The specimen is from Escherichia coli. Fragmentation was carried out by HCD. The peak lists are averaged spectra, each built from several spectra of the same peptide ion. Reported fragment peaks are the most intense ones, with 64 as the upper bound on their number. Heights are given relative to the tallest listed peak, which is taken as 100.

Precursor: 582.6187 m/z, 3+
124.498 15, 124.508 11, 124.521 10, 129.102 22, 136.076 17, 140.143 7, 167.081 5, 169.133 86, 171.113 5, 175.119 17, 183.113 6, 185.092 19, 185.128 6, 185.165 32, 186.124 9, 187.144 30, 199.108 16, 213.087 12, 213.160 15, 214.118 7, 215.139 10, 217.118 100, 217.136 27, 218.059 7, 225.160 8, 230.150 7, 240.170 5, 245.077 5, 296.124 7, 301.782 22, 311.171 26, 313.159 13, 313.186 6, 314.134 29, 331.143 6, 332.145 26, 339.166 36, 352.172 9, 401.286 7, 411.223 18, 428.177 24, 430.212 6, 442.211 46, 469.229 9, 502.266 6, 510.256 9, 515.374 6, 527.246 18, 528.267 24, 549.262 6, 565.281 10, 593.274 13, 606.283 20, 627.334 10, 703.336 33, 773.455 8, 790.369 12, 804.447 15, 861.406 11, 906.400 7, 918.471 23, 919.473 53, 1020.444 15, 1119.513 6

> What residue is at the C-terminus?
Threonine (T).

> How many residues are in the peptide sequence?
Residues: 16.

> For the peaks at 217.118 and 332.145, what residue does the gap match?
The gap comes to 115.027. The residue that fits is aspartate (D), residue mass 115.027.

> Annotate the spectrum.
y2 +PT 217.12, y3 +D 332.15, y5 +PV 528.27, y6 +V 627.33, b2 +VL 213.16, b4 +GC(cam) 430.21, b5 +Y 593.27, b8 +PSE 906.40, b9 +N 1020.44, b10 +V 1119.51, y2-H2O 199.11, y3-H2O 314.13, y5-H2O 510.26, a2 185.17, a5 565.28, int. NVV 313.19, int. LGC(cam) 331.14, int. VPVD 411.22, int. PSEN 428.18, int. PSENV 527.25, Imm-Y 136.08

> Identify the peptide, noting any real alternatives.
{"VLGC(cam)YPSENVVPVDPT": "very high, 99%"}

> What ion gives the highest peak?
m/z 217.118 represents y2, namely the last 2 residues (PT), charge 1+.

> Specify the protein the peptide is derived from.
Bifunctional chorismate mutase/prephenate dehydratase (pheA, P0A9J8), residues 371 to 386.